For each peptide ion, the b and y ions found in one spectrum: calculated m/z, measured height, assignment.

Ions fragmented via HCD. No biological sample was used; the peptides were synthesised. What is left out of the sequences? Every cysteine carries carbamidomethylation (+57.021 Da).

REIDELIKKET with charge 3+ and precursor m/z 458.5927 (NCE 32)
[643.305, 100] <b5>
[514.262, 95] <b4>
[505.298, 44] <y4>
[756.389, 36] <b6>
[377.203, 28] <y3>
[120.066, 26] <y1>
[618.382, 25] <y5>
[627.856, 24] <b10 2+>
[399.235, 16] <b3>
[869.473, 14] <b7>
[366.237, 13] <y6 2+>
[563.335, 12] <b9 2+>
[286.151, 11] <b2>
[309.695, 11] <y5 2+>
[430.758, 8] <y7 2+>
[997.568, 8] <b8>
[731.466, 4] <y6>
[488.271, 3] <y8 2+>
[253.153, 2] <y4 2+>
[257.635, 2] <b4 2+>
[322.156, 2] <b5 2+>
[249.108, 1] <y2>

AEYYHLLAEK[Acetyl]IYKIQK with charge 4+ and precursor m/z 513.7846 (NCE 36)
[679.414, 100] <y5>
[201.087, 57] <b2>
[792.498, 54] <y6>
[388.255, 45] <y3>
[147.113, 40] <y1>
[516.350, 38] <y4>
[890.441, 30] <b7>
[509.308, 29] <y12 3+>
[275.171, 27] <y2>
[581.845, 27] <y9 2+>
[694.929, 25] <y11 2+>
[763.459, 25] <y12 2+>
[638.387, 22] <y10 2+>
[481.805, 21] <y7 2+>
[962.603, 19] <y7>
[1162.683, 16] <y9>
[1091.646, 12] <y8>
[546.327, 11] <y8 2+>
[1275.767, 11] <y10>
[563.663, 8] <y13 3+>
[777.357, 8] <b6>
[340.211, 7] <y5 2+>
[618.017, 6] <y14 3+>
[664.273, 6] <b5>
[364.150, 5] <b3>
[332.640, 3] <b5 2+>
[396.753, 3] <y6 2+>
[889.480, 2] <b14 2+>
[258.679, 1] <y4 2+>

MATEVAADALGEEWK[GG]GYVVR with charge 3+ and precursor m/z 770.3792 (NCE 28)
[889.447, 100] <y15 2+>
[1336.664, 79] <y10>
[593.341, 69] <y5>
[938.981, 63] <y16 2+>
[853.928, 44] <y14 2+>
[203.085, 41] <b2>
[1021.558, 34] <y7>
[835.478, 33] <y6>
[1150.600, 33] <y8>
[1054.026, 28] <y18 2+>
[304.133, 25] <b3>
[433.175, 25] <b4>
[1003.503, 24] <y17 2+>
[818.410, 23] <y13 2+>
[175.119, 21] <y1>
[373.256, 19] <y3>
[668.836, 18] <y10 2+>
[725.378, 18] <y11 2+>
[1449.749, 17] <y11>
[760.896, 16] <y12 2+>
[1279.643, 16] <y9>
[274.187, 14] <y2>
[511.283, 13] <y7 2+>
[536.319, 13] <y4>
[532.244, 12] <b5>
[603.281, 7] <b6>
[418.243, 5] <y6 2+>

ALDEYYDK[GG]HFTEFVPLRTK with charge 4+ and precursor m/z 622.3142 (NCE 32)
[614.398, 100] <y5>
[307.703, 24] <y5 2+>
[185.128, 16] <b2>
[947.994, 12] <y14 2+>
[713.467, 9] <y6>
[860.535, 9] <y7>
[866.462, 9] <y13 2+>
[300.155, 8] <b3>
[1029.526, 7] <y15 2+>
[808.949, 6] <y12 2+>
[1090.625, 6] <y9>
[517.346, 5] <y4>
[989.578, 5] <y8>
[147.113, 4] <y1>
[429.198, 3] <b4>
[687.880, 3] <y11 2+>
[1237.694, 3] <y10>
[357.237, 2] <y6 2+>
[592.261, 2] <b5>
[686.686, 2] <y15 3+>

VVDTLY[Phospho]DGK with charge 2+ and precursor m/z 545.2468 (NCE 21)
[891.350, 100] <y7>
[199.144, 42] <b2>
[562.191, 17] <y4>
[776.323, 16] <y6>
[314.171, 10] <b3>
[675.275, 10] <y5>
[990.418, 8] <y8>
[495.713, 6] <y8 2+>
[415.219, 5] <b4>
[528.303, 4] <b5>
[204.134, 3] <y2>
[147.113, 2] <y1>
[319.161, 2] <y3>
[446.178, 2] <y7 2+>
[886.359, 2] <b7>

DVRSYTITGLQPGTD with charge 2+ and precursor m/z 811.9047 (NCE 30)
[389.167, 100] <y4>
[1234.643, 76] <b11>
[1106.584, 16] <b10>
[235.092, 11] <y2>
[993.500, 10] <b9>
[835.431, 7] <b7>
[292.114, 6] <y3>
[936.479, 5] <b8>
[134.045, 4] <y1>
[722.347, 4] <b6>
[517.225, 3] <y5>
[621.299, 2] <b5>
[371.204, 1] <b3>
[497.254, 1] <b9 2+>
[788.378, 1] <y8>
[1388.717, 1] <b13>